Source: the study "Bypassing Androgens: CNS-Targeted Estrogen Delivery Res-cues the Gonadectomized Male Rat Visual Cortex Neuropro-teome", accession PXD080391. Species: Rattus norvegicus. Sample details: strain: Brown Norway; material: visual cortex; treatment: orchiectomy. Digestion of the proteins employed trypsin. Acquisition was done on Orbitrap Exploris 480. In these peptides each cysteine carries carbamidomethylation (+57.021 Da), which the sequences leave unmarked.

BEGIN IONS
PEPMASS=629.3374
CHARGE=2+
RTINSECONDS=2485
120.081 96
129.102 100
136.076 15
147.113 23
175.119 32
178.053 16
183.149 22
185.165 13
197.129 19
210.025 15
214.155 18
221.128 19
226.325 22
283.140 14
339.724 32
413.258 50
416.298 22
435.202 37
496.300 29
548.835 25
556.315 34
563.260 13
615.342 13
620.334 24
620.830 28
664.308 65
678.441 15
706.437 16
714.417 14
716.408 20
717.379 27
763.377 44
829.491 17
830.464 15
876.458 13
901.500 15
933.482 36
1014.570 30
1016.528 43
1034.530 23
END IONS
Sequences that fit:
#1 QLDALNKNWR 0.99
PTMs: none | Chemical formula: C55H88N18O16 | Calculated monoisotopic mass: 1256.6626 Da | Precursor error: -1.8 ppm | Matched intensity: 18% | Backbone bonds with an ion: 5 of 9 | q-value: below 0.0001 | Taxon: Rattus norvegicus | Order taken from the database: Q1-L2, N6-W9
Interpreted peaks: 175.119 y1 +R, 717.379 y5, 830.464 y6 +L, 901.500 y7 +A, 1016.528 y8 +D, 214.155 a2, 620.334 prec-H2O^2, 620.830 prec-NH3^2
Further peaks fit a co-eluting peptide: RPNKPLFTGLVTQCQK [z=3] - 147.113 y1, 435.202 y3, 496.300 b4, 563.260 y4, 664.308 y5, 706.437 b6, 763.377 y6, 876.458 y7, 933.482 y8, 1034.530 y9